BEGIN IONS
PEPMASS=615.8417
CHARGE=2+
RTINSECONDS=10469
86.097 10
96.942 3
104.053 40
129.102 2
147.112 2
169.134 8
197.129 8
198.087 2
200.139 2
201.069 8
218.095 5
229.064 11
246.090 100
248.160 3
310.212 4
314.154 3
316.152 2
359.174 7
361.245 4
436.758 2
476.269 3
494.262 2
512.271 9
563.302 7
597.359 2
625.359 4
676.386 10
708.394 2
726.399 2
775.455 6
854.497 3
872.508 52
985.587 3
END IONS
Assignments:
| m/z | ion |
|---|---|
| 147.112 | y1 |
| 248.160 | y2 |
| 361.245 | y3 |
| 476.269 | y4 |
| 563.302 | y5 |
| 676.386 | y6 |
| 775.455 | y7 |
| 872.508 | y8 |
| 436.758 | y8²⁺ |
| 985.587 | y9 |
| 246.090 | b2 |
| 359.174 | b3 |
| 129.102 | y1-H2O |
| 854.497 | y8-H2O |
| 229.064 | b2-NH3 |
| 218.095 | a2 |
| 169.134 | internal PV-CO |
| 197.129 | internal PV |
| 310.212 | internal IPV |
| 316.152 | internal LSD |
| 512.271 | internal PVLSD |
| 86.097 | imm L/I |
| 104.053 | imm M |
Matches:
#1 MNIPVLSDLTK (very strong)
Formula: C54H95N13O17S
Precursor error: -0.1 ppm
Explained intensity: 91%
Backbone bonds with an ion: 9 of 10
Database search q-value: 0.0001
Species: Taeniopygia guttata
Stretches of unproven order: M1-N2

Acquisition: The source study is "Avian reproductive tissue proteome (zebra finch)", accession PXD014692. This sample is of Taeniopygia guttata origin. The sample: run type: fraction series; extract: RIPA buffer protein extract, SDS-PAGE in-gel tryptic digest. Protease for the digest: trypsin. Acquisition details: instrument Q Exactive, fragmentation HCD.